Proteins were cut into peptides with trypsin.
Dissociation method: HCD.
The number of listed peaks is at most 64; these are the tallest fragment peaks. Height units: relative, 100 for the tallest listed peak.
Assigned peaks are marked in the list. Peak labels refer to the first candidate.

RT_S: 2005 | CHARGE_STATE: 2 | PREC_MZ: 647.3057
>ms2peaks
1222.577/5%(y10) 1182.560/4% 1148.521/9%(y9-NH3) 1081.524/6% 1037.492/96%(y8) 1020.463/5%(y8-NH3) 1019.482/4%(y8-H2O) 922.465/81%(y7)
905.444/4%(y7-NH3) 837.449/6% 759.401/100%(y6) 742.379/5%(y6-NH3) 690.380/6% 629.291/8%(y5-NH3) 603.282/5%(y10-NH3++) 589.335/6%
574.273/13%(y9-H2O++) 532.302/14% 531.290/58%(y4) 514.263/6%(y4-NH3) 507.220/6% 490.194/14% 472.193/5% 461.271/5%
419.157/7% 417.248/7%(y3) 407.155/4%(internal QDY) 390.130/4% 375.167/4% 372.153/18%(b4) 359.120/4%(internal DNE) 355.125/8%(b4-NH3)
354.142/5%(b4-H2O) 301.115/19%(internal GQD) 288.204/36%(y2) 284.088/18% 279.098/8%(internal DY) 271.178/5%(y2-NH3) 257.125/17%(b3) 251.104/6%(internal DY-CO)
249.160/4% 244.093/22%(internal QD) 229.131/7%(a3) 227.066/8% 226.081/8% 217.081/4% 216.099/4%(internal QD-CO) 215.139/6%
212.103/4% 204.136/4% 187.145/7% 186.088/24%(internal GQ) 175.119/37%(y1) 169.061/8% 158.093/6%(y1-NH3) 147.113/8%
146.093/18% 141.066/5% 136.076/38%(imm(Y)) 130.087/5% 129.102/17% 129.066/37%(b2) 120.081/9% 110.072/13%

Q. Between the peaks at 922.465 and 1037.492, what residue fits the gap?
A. The gap amounts to 115.027; the matching residue is aspartate (D) at residue mass 115.027.

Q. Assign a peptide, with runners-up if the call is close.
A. AGQDYLDNELR
Conf.: 99%
Other possibilities: none

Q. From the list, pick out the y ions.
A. y1, y2, y3, y4, y6, y7, y8 and y10.